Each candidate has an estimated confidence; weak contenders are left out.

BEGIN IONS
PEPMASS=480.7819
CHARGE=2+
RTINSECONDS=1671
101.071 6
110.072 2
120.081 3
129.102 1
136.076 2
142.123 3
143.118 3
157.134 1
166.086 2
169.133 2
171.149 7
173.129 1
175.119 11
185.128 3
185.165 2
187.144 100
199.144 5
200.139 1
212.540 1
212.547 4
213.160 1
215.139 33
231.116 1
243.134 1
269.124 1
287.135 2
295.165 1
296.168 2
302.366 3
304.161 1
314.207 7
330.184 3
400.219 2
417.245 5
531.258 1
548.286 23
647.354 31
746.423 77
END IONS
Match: TIVVMIER (confidence 0.99)
Modifications: none
Molecular formula: C42H77N11O12S
Theoretical neutral mass: 959.5474 Da
Error: +1.9 ppm
Protein match: Small ribosomal subunit protein uS17 (rpsQ, Q5ZYN4)
Precursor neutral mass: 959.549 Da
Residues whose order the peaks leave open: T1-I2
Annotation:
175.119 y1
304.161 y2
417.245 y3
548.286 y4
647.354 y5
746.423 y6
215.139 b2
314.207 b3
287.135 y2-NH3
400.219 y3-NH3
531.258 y4-NH3
187.144 a2
171.149 internal-VV-CO
185.165 internal-IV-CO
199.144 internal-VV
213.160 internal-IV
231.116 internal-VM
243.134 internal-IE
330.184 internal-VVM

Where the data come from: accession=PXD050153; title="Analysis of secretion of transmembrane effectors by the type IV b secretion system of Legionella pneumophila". The sample was prepared from Legionella pneumophila. enzyme=trypsin. The instrument in this experiment was Q Exactive; ions were fragmented by HCD.